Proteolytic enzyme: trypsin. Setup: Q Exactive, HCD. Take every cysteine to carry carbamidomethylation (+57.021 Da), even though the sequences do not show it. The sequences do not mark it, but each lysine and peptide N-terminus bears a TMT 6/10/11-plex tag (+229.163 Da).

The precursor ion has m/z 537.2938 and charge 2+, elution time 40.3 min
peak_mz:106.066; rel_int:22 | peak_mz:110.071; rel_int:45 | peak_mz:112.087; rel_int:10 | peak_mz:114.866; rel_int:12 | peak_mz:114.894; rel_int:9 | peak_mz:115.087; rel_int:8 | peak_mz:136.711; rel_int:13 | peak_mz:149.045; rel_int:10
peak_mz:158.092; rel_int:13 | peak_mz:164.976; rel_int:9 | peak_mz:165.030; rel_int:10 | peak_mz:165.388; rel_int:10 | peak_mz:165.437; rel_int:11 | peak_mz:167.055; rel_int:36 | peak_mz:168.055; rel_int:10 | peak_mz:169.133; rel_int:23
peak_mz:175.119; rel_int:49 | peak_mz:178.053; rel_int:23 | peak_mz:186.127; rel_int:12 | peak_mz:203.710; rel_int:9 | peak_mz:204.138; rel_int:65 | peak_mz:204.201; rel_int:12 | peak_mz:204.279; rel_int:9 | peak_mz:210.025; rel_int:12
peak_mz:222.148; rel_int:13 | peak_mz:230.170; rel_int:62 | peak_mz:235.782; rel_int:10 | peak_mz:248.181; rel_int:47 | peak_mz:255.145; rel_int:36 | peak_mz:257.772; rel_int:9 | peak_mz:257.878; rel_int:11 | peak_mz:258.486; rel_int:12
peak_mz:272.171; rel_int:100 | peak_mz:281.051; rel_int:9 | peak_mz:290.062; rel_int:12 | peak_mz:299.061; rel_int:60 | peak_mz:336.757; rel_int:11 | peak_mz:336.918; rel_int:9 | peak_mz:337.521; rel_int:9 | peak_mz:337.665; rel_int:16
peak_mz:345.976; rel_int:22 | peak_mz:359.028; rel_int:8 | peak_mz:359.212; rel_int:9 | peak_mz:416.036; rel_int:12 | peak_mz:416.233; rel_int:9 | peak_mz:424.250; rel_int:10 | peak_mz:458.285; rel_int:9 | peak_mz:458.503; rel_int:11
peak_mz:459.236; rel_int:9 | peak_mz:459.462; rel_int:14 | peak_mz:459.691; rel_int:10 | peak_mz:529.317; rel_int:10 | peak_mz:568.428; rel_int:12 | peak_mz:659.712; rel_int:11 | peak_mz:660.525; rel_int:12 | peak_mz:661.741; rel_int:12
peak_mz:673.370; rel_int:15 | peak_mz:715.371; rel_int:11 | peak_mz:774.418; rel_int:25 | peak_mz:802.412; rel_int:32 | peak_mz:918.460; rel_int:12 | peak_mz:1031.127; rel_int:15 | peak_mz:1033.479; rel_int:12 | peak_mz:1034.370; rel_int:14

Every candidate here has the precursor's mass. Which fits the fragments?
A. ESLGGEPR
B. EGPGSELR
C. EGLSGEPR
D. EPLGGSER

Option C. Matches (b and y ions) = 6 for A, 4 for B, 8 for C and 3 for D.

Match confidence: high, 99%
Fragment annotation: 272.17 [y2] | 230.17 [cleaved tag] | 175.12 [y1] | 255.15 [y2-NH3] | 802.41 [b6] | 774.42 [a6] | 673.37 [b5] | 158.09 [y1-NH3] | 715.37 [y7] | 529.32 [b3] | 112.09 [imm R-NH3] | 359.21 [b1] | 416.23 [b2]